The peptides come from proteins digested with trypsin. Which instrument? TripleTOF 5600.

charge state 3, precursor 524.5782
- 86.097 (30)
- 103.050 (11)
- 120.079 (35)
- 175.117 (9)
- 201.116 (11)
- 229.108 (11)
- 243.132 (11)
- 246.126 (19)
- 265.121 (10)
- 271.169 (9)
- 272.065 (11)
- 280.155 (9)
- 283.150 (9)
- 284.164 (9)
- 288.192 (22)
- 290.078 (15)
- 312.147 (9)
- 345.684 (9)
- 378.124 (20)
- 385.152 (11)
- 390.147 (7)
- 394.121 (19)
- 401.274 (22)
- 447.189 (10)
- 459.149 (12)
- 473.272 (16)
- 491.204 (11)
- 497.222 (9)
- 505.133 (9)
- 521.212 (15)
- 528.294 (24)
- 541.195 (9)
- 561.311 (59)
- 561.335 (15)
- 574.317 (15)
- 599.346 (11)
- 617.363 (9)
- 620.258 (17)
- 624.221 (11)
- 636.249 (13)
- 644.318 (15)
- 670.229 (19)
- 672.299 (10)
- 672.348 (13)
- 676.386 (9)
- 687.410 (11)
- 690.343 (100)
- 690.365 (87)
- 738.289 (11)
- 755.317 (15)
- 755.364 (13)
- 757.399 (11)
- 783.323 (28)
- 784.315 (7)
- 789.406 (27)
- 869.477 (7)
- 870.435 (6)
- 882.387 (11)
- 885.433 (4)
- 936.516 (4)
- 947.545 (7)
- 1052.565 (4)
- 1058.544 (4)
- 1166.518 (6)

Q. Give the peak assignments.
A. {"86.097": "L/I immonium", "120.079": "F immonium", "175.117": "y1", "243.132": "b2", "345.684": "y5^2+", "394.121": "int(YDD)", "541.195": "int(YDDF)", "561.311": "y4", "636.249": "b5", "672.348": "y5-18", "690.365": "y5", "783.323": "b6", "882.387": "b7", "936.516": "y7"}

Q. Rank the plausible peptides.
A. {"IEYDDFVEC(+57.02)LLR": "firm, 99%"}

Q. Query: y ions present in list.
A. y1, y4, y5 and y7.

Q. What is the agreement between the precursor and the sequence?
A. Taking 524.5852 as the calculated m/z, the error equals -13.3 ppm.